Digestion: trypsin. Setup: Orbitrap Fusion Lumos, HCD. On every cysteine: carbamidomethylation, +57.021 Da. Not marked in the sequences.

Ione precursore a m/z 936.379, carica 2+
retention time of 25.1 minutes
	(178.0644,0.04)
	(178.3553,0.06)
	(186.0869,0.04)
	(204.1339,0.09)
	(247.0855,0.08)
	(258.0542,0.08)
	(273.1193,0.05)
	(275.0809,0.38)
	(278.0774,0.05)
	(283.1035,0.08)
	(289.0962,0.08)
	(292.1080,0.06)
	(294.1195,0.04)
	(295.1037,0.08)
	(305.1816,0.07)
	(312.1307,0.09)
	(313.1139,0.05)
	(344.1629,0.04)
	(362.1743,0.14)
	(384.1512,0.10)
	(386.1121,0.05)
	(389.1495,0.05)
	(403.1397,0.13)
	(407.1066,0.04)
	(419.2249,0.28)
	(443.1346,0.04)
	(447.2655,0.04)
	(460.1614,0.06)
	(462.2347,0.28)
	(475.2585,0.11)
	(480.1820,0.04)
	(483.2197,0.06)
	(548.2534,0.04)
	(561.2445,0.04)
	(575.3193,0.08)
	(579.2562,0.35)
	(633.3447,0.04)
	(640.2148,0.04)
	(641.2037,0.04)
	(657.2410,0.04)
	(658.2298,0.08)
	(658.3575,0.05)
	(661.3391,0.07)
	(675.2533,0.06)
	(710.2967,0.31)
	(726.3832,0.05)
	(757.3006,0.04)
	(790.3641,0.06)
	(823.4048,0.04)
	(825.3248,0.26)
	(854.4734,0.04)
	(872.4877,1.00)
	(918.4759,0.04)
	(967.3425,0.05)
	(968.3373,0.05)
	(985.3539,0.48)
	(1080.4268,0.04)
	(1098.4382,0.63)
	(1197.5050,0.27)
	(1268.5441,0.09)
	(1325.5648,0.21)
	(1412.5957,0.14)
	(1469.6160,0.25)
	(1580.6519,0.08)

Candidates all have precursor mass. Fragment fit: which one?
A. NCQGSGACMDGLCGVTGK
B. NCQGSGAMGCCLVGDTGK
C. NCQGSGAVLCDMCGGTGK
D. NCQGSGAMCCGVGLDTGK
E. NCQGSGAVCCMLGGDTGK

C, that is, NCQGSGAVLCDMCGGTGK.

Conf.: very high
Peak assignments: 186.0869 (internal-QG) | 204.1339 (y2+) | 247.0855 (a2+) | 258.0542 (b2-NH3+) | 273.1193 (internal-QGS) | 275.0809 (b2+) | 289.0962 (internal-CQ) | 305.1816 (y3+) | 386.1121 (b3-NH3+) | 389.1495 (internal-LCD) | 403.1397 (b3+) | 407.1066 (internal-CDM) | 419.2249 (y5+) | 443.1346 (b4-NH3+) | 460.1614 (b4+) | 561.2445 (y6-H2O+) | 579.2562 (y6+) | 657.2410 (b7-H2O+) | 658.2298 (b7-NH3+) | 675.2533 (b7+) | 710.2967 (y7+) | 757.3006 (b8-NH3+) | 825.3248 (y8+) | 967.3425 (y9-H2O+) | 968.3373 (y9-H2O+ isotope) | 985.3539 (y9+) | 1080.4268 (y10-H2O+) | 1098.4382 (y10+) | 1197.5050 (y11+) | 1268.5441 (y12+) | 1325.5648 (y13+) | 1412.5957 (y14+) | 1469.6160 (y15+) | 1580.6519 (y16-NH3+)